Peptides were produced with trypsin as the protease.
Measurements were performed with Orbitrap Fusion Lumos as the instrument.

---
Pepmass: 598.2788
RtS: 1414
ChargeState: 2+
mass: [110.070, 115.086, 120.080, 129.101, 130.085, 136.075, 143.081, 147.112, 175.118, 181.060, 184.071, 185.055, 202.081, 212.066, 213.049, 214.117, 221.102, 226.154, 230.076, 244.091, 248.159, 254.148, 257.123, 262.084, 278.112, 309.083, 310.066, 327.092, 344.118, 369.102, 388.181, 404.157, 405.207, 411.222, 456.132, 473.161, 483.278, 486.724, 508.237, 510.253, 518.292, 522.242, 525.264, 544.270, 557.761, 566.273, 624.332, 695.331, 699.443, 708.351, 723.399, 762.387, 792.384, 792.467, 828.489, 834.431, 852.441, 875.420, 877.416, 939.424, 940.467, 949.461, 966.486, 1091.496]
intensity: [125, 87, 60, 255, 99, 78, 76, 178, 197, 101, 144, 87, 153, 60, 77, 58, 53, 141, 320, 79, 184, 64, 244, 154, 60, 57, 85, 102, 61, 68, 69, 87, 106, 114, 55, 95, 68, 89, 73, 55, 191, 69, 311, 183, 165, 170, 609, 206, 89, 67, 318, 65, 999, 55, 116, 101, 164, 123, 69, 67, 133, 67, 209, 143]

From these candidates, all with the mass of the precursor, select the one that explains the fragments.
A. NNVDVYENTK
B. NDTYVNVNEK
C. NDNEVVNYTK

C. Counting the matched b and y ions gives 2 for A, 3 for B and 11 for C.

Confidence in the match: 99%
Identified fragments: 624.332 y5, 230.076 b2, 723.399 y6, 525.264 y4, 129.101 y1-H2O, 966.486 y8, 248.159 y2, 147.112 y1, 852.441 y7, 202.081 a2, 411.222 y3, 327.092 b3-NH3, 834.431 y7-H2O, 130.085 y1-NH3, 473.161 b4, 136.075 imm. Y, 213.049 b2-NH3, 508.237 y4-NH3, 949.461 y8-NH3, 344.118 b3, 212.066 b2-H2O, 456.132 b4-NH3